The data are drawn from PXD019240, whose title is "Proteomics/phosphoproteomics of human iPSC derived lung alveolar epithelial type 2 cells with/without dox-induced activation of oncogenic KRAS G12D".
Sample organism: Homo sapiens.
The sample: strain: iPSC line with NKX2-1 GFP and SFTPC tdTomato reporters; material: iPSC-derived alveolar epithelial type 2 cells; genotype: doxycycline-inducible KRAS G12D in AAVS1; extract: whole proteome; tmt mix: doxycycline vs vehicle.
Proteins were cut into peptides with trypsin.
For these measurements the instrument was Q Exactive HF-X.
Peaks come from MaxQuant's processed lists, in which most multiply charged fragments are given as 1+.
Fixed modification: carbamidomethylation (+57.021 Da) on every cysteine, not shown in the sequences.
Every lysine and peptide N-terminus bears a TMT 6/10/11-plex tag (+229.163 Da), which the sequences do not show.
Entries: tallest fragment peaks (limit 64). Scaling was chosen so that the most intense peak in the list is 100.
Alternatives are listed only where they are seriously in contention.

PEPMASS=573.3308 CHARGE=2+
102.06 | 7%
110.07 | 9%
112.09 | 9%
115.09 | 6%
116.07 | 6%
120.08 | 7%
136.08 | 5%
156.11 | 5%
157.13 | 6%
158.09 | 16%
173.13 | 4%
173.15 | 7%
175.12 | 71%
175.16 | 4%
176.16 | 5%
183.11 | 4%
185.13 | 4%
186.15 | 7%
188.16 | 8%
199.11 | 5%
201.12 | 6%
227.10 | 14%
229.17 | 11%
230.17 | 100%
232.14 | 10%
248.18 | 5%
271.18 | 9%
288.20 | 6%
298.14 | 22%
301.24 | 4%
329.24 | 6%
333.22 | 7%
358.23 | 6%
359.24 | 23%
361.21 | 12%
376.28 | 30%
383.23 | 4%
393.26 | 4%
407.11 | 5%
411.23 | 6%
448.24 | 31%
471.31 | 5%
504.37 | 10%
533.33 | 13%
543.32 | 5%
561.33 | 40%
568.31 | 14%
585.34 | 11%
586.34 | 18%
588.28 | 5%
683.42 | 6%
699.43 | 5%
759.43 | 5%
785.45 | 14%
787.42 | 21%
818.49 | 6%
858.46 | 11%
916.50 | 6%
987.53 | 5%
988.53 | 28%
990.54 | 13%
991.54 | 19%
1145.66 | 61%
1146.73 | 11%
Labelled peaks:
| m/z | ion |
|---|---|
| 175.12 | y1 |
| 288.20 | y2 |
| 359.24 | y3 |
| 585.34 | y5 |
| 785.45 | y7 |
| 361.21 | b1 |
| 448.24 | b2 |
| 561.33 | b3 |
| 787.42 | b5 |
| 858.46 | b6 |
| 158.09 | y1-NH3 |
| 271.18 | y2-NH3 |
| 568.31 | y5-NH3 |
| 543.32 | b3-H2O |
| 333.22 | a1 |
| 533.33 | a3 |
| 759.43 | a5 |
| 1145.66 | p |
| 298.14 | int. PEA |
| 411.23 | int. IPEA |
| 102.06 | E immonium |
| 112.09 | R-NH3 immonium |
| 230.17 | intact tag |
Hits:
1) MSIPEALR | 99%
PTMs: only the fixed ones
Molecular formula: C47[13C]4H89N12[15N]O14S
Calculated mass: 1144.6477 Da
Matched intensity: 61%
Backbone bonds with an ion: 6 of 7
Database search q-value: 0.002
Taxon: Homo sapiens
Order not fixed by the main ion series: P4-E5